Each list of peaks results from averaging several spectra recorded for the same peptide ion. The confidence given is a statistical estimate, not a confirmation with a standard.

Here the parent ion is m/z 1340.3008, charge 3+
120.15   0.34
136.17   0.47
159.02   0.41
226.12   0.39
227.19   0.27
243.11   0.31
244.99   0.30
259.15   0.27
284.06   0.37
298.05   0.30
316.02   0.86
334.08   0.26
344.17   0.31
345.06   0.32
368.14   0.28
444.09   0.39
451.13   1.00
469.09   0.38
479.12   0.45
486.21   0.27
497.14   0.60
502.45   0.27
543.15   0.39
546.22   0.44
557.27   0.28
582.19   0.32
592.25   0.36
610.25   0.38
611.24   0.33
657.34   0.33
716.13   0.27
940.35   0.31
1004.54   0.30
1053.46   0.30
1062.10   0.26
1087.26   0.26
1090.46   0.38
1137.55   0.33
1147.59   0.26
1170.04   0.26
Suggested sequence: EM(ox)GYLPQAM(ox)VNYLALLGWGDGTENEFFTIDDLVHK
Confidence in the match: high, 90%
Alternative assignments: none found
Elemental formula: C182H268N42O57S2
Calculated mass: 4017.8805 Da
Explained intensity: 38%
Fragment annotation: {"b(3)-H2O": 316.02, "b(4)": 497.14, "imm Y": 136.17, "imm W": 159.02, "b(5)": 610.25, "y(19)^2": 1090.46, "y(2)": 284.06, "imm F": 120.15, "y(30)^3": 1137.55, "y(8)": 940.35, "b(9)": 1053.46, "b(2)-H2O": 259.15, "y(9)": 1087.26, "b(3)": 334.08}

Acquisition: The sample is from Zea mays. Fragmentation | HCD. MS2 resolution: low (0.5 m/z tolerance).